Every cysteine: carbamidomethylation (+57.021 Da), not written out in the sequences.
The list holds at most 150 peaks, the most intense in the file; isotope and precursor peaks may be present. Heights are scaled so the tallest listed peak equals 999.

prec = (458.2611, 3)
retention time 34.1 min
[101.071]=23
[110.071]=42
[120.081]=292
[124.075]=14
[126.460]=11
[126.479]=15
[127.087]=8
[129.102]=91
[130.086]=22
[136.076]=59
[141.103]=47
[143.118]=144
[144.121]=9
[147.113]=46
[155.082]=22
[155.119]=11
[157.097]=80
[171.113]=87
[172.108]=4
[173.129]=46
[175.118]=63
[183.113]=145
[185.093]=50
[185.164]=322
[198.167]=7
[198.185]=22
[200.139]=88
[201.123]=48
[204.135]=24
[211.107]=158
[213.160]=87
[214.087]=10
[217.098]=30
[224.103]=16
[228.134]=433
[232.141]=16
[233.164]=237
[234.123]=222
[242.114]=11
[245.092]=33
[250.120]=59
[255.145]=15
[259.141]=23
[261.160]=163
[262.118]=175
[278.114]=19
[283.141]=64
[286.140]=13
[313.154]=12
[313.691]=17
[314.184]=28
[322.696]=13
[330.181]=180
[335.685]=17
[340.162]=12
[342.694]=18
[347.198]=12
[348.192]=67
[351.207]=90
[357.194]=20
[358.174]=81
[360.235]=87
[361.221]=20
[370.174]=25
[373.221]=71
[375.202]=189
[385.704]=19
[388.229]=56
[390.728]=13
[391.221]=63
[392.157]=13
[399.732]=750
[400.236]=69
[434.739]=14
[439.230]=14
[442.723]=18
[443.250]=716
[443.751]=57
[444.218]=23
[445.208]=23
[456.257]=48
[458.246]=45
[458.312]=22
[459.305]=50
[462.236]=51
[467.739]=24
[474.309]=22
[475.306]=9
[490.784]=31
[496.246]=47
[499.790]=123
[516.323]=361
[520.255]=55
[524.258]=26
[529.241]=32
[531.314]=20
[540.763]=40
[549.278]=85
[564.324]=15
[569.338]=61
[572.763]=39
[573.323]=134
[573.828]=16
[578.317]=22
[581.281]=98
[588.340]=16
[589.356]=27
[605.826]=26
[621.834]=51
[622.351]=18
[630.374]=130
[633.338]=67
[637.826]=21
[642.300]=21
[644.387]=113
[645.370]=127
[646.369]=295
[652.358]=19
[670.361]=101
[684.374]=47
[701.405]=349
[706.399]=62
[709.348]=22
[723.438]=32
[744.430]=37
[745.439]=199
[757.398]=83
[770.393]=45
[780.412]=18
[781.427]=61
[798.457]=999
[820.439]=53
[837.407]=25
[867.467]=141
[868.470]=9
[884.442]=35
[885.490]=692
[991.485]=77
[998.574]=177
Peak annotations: immonium Q = 101.071, immonium F = 120.081, internal PG-CO = 127.087, y1-H2O = 129.102, y1-NH3 = 130.086, y1 = 147.113, internal PG = 155.082, internal GV = 157.097, y3-NH3²⁺ = 172.108, internal LS-CO = 173.129, internal LS-H2O = 183.113, internal SP = 185.093, a2 = 200.139, internal LS = 201.123, b2-NH3 = 211.107, internal SPG-H2O = 224.103, b2 = 228.134, internal FL-CO = 233.164, internal NF-CO = 234.123, internal SPG = 242.114, internal FL = 261.160, internal NF = 262.118, internal PGQ = 283.141, y6-NH3²⁺ = 314.184, y6²⁺ = 322.696, internal FLS-H2O = 330.181, internal PGQG = 340.162, y7-NH3²⁺ = 342.694, internal FLS = 348.192, y7²⁺ = 351.207, b3-H2O = 357.194, b3-NH3 = 358.174, y3 = 360.235, internal SPGQ = 370.174, b3 = 375.202, y8-NH3²⁺ = 391.221, y8²⁺ = 399.732, y8²⁺ 13C = 400.236, y9-NH3²⁺ = 434.739, internal PGQGV = 439.230, y9²⁺ = 443.250, y9²⁺ 13C = 443.751, internal NFLS = 462.236, y10-H2O²⁺ = 490.784, y10²⁺ = 499.790, y5 = 516.323, y11-H2O²⁺ = 564.324, y11²⁺ = 573.323, y11²⁺ 13C = 573.828, y12-NH3²⁺ = 621.834, y6 = 644.387, y7-NH3 = 684.374, y7 = 701.405, y8-NH3 = 781.427, y8 = 798.457, y9 = 885.490, y10 = 998.574
Proposed sequence: INFLSPGQGVGRK, 0.99
PTMs: none | Calculated monoisotopic mass: 1371.7623 Da | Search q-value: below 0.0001 | Protein: FACT complex subunit (SMACR_03231, A0A8S8ZZT4) | Location: 406-418 | Protein's organism: Sordaria macrospora | Precursor neutral mass: 1371.761 Da | Order not fixed by the main ion series: I1-N2, G9-V10, G11-R12
Likely co-fragmented peptide: VINYNHLM[Oxidation]PTR, 3+, precursor 458.57. Ions: y1 = 175.118, b2 = 213.160, y3 = 373.221, y4 = 520.255, y5 = 633.338, y6 = 770.393, y7 = 884.442

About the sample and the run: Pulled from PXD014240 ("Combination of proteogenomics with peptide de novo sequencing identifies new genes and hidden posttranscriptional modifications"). The sample comes from Sordaria macrospora. Recorded for this sample: strain: R19027 (wild type); genotype: wild type; genome: PRJNA391581; material: mycelium; time: 7 days; medium: BMM liquid medium; method: trypsin digestion, pH 8. Digestion protease: trypsin.